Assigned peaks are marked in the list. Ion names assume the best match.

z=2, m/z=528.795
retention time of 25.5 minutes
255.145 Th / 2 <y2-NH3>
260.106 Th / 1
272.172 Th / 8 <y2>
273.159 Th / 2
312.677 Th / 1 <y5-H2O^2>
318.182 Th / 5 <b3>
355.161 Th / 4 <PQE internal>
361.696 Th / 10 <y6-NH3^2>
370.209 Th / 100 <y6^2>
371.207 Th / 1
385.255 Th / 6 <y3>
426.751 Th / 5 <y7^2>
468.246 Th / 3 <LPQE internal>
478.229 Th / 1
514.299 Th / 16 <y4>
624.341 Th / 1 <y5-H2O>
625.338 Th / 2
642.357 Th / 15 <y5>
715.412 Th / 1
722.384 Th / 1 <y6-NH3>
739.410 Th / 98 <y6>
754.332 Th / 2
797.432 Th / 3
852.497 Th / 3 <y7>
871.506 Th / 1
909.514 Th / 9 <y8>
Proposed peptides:
#1 FGLPQELPR	high
Chemical formula: C49H77N13O13 | Monoisotopic mass: 1055.5764 Da | Explained intensity: 95% | Bonds covered: 7 of 8 | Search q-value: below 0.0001 | Protein: RNA polymerase sigma-70 factor, ECF subfamily (MXAN_6058, Q1CZI0) | Protein positions: 318-326 | Protein's organism: Myxococcus xanthus | Observed mass: 1055.575 Da

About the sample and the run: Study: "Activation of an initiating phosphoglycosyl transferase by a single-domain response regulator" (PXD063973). Organism of origin: Myxococcus xanthus DK 1622. Protein digestion was performed with trypsin. Peptides were fragmented with HCD and the spectra were recorded on Orbitrap Exploris 480.